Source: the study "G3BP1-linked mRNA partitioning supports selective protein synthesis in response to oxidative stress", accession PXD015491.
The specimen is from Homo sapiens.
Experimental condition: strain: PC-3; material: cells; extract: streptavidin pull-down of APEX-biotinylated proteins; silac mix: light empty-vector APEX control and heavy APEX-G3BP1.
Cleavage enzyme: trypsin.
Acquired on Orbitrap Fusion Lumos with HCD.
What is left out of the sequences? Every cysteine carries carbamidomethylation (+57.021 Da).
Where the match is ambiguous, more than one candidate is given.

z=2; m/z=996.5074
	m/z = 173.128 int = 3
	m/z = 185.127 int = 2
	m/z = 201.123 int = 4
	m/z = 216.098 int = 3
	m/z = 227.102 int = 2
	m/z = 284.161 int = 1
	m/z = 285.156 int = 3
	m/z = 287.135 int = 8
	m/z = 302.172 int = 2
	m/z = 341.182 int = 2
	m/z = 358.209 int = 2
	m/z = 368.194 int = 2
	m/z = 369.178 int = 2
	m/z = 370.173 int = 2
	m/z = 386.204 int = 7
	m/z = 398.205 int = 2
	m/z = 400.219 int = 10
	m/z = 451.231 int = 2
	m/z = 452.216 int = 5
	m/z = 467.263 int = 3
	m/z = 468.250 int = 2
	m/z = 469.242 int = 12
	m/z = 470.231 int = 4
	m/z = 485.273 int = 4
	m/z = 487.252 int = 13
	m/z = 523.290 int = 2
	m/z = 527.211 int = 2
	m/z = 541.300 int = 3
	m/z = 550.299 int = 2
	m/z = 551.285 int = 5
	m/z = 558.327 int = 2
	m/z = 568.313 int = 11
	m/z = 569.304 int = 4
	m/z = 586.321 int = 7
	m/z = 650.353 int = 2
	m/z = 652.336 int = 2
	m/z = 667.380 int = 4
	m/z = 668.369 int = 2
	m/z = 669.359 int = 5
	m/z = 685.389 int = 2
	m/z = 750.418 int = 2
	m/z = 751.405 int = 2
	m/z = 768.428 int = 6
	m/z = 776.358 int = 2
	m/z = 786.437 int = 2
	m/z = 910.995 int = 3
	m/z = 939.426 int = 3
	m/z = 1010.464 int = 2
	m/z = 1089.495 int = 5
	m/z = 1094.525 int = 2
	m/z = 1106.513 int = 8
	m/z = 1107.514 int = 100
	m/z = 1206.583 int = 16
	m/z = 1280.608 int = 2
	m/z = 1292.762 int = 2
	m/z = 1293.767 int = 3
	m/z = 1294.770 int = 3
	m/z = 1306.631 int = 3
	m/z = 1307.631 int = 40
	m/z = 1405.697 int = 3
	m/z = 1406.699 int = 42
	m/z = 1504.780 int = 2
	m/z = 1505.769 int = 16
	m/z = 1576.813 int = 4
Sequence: TVTNAVVTVPAYFNDSQR[+10.0083]
How sure: firm
Modifications: a heavy SILAC label on R18
Theoretical neutral mass: 1990.9988 Da
Precursor error: +0.7 ppm
Cleavages seen: 13 of 17
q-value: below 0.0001
Protein's organism: Homo sapiens
Measured neutral mass: 1991.000 Da
Order not shown by the fragments: T1-V2, F13-D15, S16-Q17
Peak labels: {"a2": 173.128, "y1": 185.127, "b2": 201.123, "int(TN)": 216.098, "b3-H2O": 284.161, "int(NAV)": 285.156, "int(TNA)": 287.135, "b3": 302.172, "int(VTNA)": 386.204, "b4-H2O": 398.205, "y3": 400.219, "b5-H2O": 469.242, "b5-NH3": 470.231, "b5": 487.252, "a6": 558.327, "b6-H2O": 568.313, "b6": 586.321, "b7-H2O": 667.380, "b7-NH3": 668.369, "b7": 685.389, "b8-H2O": 768.428, "y6": 776.358, "b8": 786.437, "y7": 939.426, "y8": 1010.464, "y9-H2O": 1089.495, "y9": 1107.514, "y10": 1206.583, "y11": 1307.631, "y12": 1406.699, "y13": 1505.769, "y14": 1576.813}